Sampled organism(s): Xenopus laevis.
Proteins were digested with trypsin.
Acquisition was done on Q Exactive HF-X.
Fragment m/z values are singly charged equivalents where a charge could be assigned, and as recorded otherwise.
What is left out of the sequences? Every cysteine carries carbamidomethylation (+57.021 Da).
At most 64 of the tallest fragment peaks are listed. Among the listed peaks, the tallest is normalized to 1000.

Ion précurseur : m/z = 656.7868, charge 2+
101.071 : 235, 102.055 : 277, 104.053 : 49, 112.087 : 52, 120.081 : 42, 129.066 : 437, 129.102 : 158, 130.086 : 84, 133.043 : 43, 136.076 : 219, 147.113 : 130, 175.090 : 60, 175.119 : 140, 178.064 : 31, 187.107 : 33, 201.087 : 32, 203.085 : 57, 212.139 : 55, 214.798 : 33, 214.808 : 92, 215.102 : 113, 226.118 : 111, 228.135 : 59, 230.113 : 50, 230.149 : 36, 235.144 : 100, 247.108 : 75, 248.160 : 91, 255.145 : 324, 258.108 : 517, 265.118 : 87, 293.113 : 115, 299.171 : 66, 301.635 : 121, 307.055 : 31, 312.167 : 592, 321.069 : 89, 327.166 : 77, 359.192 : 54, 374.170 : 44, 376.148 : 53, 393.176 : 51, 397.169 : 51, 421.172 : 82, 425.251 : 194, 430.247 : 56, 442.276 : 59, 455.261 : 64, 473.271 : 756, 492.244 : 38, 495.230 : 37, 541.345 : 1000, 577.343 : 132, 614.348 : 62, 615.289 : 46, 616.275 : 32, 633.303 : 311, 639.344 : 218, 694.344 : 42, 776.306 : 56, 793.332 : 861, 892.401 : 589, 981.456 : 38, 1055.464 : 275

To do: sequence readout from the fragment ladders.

The precursor has m/z 656.7868 and charge 2+, which gives a neutral mass of 1311.559 Da.

y ions read from the C-terminal end; the starting point is water plus a proton (19.018):
y1 147.113: +128.095 = K
y2 248.160: +101.047 = T
y4 473.271: +225.111 = a mass that would fit P + Q
y5 633.303: +160.032 = C(+57.02)
y6 793.332: +160.029 = C(+57.02)
y7 892.401: +99.069 = V
y8 1055.464: +163.063 = Y
Delta (MH+ - last y): 257.10 = a mass that would fit A + W, or C(+57.02) + P, or E + Q

b series, N-terminal end first, starting from the mass of a proton (1.007):
b 129.066: +128.059 = a mass that would fit Q, or A + G
b 258.108: +129.042 = E
b 421.172: +163.064 = Y

Result: <gap 128.059>EYVCC<gap 225.111>TK, incomplete where a mass is shown.

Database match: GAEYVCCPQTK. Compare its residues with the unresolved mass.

- GA: calculated 128.059, observed 128.059
- PQ: calculated 225.111, observed 225.111
Whole peptide: calculated 1311.559 Da, measured 1311.559.

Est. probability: 0.99
Matched peaks: 101.071 = a2 | 102.055 = immonium E | 129.066 = b2 | 129.102 = y1-H2O | 130.086 = y1-NH3 | 133.043 = immonium C(cam) | 136.076 = immonium Y | 147.113 = y1 | 201.087 = int. AE | 226.118 = int. PQ | 230.113 = a3 | 230.149 = y2-H2O | 248.160 = y2 | 258.108 = b3 | 265.118 = int. EY-CO | 293.113 = int. EY | 321.069 = int. CC | 327.166 = int. PQT | 359.192 = y3-NH3 | 393.176 = a4 | 397.169 = y6++ | 421.172 = b4 | 455.261 = y4-H2O | 473.271 = y4 | 615.289 = y5-H2O | 616.275 = y5-NH3 | 633.303 = y5 | 776.306 = y6-NH3 | 793.332 = y6 | 892.401 = y7 | 1055.464 = y8